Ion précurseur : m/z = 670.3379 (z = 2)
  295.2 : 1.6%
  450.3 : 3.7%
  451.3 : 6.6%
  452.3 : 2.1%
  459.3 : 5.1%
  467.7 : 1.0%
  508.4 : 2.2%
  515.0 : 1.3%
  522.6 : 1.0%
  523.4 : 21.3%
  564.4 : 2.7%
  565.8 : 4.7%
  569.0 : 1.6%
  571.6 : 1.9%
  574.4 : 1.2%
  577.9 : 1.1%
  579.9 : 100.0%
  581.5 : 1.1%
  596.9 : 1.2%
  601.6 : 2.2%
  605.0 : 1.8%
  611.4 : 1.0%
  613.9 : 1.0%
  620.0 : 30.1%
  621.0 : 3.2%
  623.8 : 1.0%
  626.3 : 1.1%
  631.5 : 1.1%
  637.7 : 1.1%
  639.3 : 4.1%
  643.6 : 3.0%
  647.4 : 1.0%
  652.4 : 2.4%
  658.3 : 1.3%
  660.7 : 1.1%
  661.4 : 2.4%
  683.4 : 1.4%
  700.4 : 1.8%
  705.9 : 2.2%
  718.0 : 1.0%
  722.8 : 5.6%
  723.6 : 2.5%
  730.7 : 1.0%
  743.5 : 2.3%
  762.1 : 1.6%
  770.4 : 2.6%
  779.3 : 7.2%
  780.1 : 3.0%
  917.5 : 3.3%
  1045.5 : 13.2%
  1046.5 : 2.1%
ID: (+304.21)-AFC(+57.02)SFQIY (70%)
Measured neutral mass: 1338.661 Da
Peak labels: b_2 (523.4), y_5-H2O (639.3), prec-H2O++ (661.4), b_4 (770.4), b_5 (917.5), b_6 (1045.5), b_6 iso1 (1046.5)

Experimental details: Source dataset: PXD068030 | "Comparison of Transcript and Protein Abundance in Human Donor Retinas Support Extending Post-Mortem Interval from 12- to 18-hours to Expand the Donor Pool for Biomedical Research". The sample was prepared from Homo sapiens. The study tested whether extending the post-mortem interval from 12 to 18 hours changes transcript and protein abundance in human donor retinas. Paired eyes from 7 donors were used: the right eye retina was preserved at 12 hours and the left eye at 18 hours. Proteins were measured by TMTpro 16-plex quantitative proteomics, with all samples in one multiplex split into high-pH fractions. Sample conditions: material: retina (macular punch inferior to fovea); mixed in multiplex: post-mortem interval 12 h and 18 h, 7 donors; fraction: high pH fraction 29% acetonitrile. Enzyme used for proteolysis: trypsin. Instrument: Orbitrap Eclipse, CID. Fragment m/z values are accurate only to about 0.5.